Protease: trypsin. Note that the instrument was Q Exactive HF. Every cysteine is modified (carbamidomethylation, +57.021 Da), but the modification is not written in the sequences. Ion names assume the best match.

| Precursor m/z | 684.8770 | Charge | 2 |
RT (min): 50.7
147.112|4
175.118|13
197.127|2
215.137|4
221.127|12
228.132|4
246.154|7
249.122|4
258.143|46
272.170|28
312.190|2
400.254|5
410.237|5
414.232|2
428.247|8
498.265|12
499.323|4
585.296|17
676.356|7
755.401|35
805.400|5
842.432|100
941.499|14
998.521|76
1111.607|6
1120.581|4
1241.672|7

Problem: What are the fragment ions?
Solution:
175.118	y1 +R
272.170	y2 +P
498.265	y4 +PE
585.296	y5 +S
755.401	y7 +GL
842.432	y8 +S
941.499	y9 +V
998.521	y10 +G
1111.607	y11 +L
258.143	b3 +SGL
428.247	b5 +LG
410.237	b5-H2O
400.254	a5
676.356	precursor-NH3 2+

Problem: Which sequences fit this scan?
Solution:
1) SGLLGVSGLSPEPR (prob. 0.99)

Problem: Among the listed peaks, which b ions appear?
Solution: b3 and b5.

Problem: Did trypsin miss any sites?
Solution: Count: 0.